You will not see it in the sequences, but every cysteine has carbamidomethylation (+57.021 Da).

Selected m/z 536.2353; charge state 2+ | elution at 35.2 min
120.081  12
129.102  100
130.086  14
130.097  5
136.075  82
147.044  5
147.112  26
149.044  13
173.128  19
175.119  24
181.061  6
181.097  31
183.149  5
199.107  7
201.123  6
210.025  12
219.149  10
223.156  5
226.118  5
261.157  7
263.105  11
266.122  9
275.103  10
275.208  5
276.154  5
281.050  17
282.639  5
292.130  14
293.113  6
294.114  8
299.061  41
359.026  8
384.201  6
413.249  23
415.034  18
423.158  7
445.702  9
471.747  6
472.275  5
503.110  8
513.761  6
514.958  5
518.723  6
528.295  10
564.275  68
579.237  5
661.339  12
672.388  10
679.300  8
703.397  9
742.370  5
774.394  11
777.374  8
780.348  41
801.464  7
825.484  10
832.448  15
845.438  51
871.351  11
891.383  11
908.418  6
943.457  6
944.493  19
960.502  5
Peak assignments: y1 175.119, y4 564.275, y4^2+ 282.639, y5 679.300, y6 780.348, y7 908.418, b2 292.130, y7-17 891.383, y7-18^2+ 445.702, b2-17 275.103, immonium Y 136.075
Call: YQTDPYER [probable, 90%]
Mods: none
Calculated monoisotopic mass: 1070.4669 Da
Explained intensity: 29%
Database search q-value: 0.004
Observed mass: 1070.456 Da

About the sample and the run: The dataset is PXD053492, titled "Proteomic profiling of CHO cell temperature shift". Species: Cricetulus griseus. The sample: strain: CHO-K1 (monoclonal antibody producing); material: cells; medium: SFM-II; treatment: temperature shift to 31 °C. Cleavage enzyme: trypsin. The measurements used Orbitrap Eclipse as the mass spectrometer and HCD for fragmentation.